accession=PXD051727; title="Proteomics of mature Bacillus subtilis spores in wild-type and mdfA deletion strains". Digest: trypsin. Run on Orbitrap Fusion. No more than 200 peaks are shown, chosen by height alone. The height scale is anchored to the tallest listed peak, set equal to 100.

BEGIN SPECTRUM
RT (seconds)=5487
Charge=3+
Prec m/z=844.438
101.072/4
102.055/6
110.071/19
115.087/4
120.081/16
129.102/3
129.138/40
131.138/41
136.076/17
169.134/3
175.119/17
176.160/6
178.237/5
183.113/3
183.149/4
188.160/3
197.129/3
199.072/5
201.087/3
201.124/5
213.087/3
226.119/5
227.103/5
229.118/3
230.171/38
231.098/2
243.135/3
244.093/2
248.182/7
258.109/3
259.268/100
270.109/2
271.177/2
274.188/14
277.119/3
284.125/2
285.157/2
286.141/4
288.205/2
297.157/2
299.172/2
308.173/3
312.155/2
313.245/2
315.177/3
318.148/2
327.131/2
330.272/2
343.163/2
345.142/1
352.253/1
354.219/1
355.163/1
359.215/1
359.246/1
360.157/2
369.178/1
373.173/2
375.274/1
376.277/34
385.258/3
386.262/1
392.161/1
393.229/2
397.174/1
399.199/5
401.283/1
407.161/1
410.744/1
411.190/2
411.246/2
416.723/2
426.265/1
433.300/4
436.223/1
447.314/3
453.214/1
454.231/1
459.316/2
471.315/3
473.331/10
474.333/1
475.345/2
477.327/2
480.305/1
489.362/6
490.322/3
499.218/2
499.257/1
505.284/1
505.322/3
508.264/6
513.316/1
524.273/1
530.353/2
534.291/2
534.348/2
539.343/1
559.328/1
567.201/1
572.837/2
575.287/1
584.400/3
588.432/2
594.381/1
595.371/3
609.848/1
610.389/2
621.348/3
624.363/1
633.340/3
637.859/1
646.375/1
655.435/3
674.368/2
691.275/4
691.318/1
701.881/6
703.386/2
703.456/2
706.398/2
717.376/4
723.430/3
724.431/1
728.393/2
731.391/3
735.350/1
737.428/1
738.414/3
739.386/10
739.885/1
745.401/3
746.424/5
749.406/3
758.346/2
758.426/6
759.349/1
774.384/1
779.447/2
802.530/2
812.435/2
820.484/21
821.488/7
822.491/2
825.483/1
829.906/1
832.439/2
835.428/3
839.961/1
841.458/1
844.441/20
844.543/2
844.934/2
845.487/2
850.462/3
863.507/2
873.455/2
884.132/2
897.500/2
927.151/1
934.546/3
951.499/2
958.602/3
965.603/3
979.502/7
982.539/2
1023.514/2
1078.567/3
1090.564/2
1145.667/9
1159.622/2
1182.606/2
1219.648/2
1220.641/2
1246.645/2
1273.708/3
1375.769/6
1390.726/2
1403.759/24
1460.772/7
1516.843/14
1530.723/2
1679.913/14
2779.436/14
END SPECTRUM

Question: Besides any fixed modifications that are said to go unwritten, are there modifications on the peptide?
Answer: Yes, report a TMT 6/10/11-plex tag on the N-terminus.

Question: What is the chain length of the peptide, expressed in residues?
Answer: Residues: 19.

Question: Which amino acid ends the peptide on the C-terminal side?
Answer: Arginine, written R.

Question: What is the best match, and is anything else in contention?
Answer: [+229.1629]-YDLQTEVLNEDHVLPFDVR - 99%

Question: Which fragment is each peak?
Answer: 175.119 y1 +R; 274.188 y2 +V; 633.340 y5 +PFD; 746.424 y6 +L; 982.539 y8 +HV; 393.229 b1 +[+229.1629]-Y; 508.264 b2 +D; 621.348 b3 +L; 749.406 b4 +Q; 850.462 b5 +T; 979.502 b6 +E; 1078.567 b7 +V; 308.173 y5-H2O++; 731.391 b4-H2O; 832.439 b5-H2O; 951.499 a6; 844.441 precursor+++; 101.072 imm Q; 102.055 imm E; 110.071 imm H; 120.081 imm F; 136.076 imm Y; 230.171 tag ion; 129.138 reporter; 131.138 reporter

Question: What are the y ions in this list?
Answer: y1, y2, y5, y6 and y8.

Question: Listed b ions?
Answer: b1, b2, b3, b4, b5, b6 and b7.

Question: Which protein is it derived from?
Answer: Putative adenine deaminase YerA (yerA, O34909), residues 147 to 165.